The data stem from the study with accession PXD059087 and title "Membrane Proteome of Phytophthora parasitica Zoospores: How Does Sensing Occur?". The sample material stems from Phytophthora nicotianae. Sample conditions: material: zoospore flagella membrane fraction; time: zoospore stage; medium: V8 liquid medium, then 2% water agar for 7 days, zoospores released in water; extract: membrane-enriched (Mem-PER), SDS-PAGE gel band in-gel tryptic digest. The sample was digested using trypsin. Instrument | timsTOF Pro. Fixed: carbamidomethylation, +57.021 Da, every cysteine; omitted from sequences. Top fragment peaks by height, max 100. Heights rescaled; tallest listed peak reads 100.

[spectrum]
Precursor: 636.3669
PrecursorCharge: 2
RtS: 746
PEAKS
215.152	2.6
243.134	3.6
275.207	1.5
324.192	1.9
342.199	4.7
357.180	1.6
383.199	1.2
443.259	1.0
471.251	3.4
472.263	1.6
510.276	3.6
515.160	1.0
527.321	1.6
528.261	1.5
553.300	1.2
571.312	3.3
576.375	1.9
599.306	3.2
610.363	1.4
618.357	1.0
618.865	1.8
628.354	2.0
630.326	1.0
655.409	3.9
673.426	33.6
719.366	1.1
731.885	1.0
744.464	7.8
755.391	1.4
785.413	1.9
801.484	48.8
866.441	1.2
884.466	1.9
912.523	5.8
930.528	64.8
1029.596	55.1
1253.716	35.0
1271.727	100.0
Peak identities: y2 at 275.207, y5 at 576.375, y6 at 673.426, y7 at 744.464, y8 at 801.484, y9 at 930.528, y10 at 1029.596, b2 at 243.134, b3 at 342.199, b4 at 471.251, b5 at 528.261, b6 at 599.306, y6-H2O at 655.409, y9-H2O at 912.523, b3-H2O at 324.192, a6 at 571.312, precursor at 1271.727, internal VEGA at 357.180, internal PSTLK at 527.321
Matches: {"ELVEGAPSTLKK": "99%"}
Modified residues: none | Intensity explained: 85% | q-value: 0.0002 | Order taken from the database: E1-L2, S8-L10